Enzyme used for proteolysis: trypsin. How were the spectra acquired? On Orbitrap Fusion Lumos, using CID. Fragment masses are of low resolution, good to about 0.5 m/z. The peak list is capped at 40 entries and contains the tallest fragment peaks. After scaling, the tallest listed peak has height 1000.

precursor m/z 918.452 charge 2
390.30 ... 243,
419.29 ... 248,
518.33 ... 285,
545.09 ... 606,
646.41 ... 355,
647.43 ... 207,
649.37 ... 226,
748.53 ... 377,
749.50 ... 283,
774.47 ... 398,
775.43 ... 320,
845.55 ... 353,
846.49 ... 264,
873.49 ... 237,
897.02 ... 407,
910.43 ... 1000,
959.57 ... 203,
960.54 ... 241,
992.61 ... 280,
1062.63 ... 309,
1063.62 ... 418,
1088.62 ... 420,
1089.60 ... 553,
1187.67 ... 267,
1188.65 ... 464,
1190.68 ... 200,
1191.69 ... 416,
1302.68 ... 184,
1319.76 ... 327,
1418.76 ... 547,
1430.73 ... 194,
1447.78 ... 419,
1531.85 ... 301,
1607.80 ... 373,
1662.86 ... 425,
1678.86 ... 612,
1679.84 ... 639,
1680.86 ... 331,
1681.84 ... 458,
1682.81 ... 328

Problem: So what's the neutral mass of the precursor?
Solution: It is 1834.889 Da, since (m/z − 1.00728) × 2 gives that value.

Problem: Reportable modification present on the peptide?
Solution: Yes. The peptide carries the following: a TMT 6/10/11-plex tag on the N-terminus and carbamidomethylation on C1.

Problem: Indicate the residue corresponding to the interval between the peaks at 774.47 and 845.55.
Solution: The residue matching the gap of 71.08 is alanine (A), residue mass 71.04.

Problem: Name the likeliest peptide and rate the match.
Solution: (tmt)-C(cam)QQQANEVTEIMR (prob. 0.99)

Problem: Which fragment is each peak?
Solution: 390.30 (b1) | 419.29 (y3) | 518.33 (b2) | 646.41 (b3) | 649.37 (y5) | 748.53 (y6) | 774.47 (b4) | 845.55 (b5) | 959.57 (b6) | 1062.63 (y9) | 1088.62 (b7) | 1187.67 (b8) | 1190.68 (y10)